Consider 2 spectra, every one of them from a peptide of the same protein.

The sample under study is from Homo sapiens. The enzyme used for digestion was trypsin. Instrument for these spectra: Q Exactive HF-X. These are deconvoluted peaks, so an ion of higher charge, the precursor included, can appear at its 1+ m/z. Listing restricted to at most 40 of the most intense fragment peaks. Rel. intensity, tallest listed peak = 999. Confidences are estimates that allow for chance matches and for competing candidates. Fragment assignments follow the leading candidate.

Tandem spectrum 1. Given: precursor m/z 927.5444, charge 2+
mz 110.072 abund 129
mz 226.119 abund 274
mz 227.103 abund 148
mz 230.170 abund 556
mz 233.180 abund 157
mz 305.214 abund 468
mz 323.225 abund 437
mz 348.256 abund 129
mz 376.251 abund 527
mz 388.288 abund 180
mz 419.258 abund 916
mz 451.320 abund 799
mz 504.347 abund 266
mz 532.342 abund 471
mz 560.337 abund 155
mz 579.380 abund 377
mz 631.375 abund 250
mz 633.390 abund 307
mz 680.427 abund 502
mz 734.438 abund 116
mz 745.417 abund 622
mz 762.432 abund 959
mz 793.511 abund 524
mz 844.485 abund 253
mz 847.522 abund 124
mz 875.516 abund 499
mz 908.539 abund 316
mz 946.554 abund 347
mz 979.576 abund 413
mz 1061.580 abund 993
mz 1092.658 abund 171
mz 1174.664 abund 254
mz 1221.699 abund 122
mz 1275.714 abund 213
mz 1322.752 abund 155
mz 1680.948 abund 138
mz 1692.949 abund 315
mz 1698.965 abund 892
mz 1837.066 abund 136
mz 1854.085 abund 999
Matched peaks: parent 1854.085 | b7 1061.580 | b4 762.432 | b1 419.258 | y1 451.320 | y4 793.511 | y3 680.427 | b5 875.516 | b2 532.342 | tag ion 305.214 | y6 979.576 | y2 579.380 | b6 946.554 | y5 908.539 | b3 633.390 | a2 504.347 | b8 1174.664 | b9 1275.714 | y7 1092.658 | y9 1322.752 | a5 847.522 | y8 1221.699 | a4 734.438
Ranking:
#1 (tmtpro)-NITEIADLTQK(tmtpro) (confidence 99%)

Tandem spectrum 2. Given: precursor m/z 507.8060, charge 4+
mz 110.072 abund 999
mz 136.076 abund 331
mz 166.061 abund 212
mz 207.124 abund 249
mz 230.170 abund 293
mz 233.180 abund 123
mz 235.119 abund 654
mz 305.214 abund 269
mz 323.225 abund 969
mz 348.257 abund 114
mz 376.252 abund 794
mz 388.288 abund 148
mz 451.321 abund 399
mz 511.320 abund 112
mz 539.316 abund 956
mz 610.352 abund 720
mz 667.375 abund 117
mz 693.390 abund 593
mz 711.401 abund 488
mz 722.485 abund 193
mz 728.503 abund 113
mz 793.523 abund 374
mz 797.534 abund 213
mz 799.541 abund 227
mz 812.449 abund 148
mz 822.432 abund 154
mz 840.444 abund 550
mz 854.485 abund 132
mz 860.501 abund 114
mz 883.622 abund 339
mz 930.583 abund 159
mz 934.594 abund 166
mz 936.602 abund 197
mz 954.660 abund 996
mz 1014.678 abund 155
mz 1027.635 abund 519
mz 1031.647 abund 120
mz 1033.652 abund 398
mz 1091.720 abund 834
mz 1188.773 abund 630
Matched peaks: immonium H 110.072 | y3 954.660 | b2 539.316 | y4 1091.720 | b1 376.252 | b3 610.352 | internal-PH 235.119 | y5 1188.773 | b4-H2O 693.390 | b5 840.444 | b4 711.401 | y1 451.321 | y2 883.622 | immonium Y 136.076 | tag ion 305.214 | internal-PH-CO 207.124 | b5-H2O 822.432 | a5 812.449 | a1 348.257 | a2 511.320
Ranking:
#1 (tmtpro)-AYATEPHAK(tmtpro)K(tmtpro) (confidence 99%)

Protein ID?
Troponin I, cardiac muscle (TNNI3, P19429).

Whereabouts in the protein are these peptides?
AYATEPHAKK (28-37), NITEIADLTQK (121-131).

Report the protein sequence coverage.
10% coverage, from 21 of 210 residues.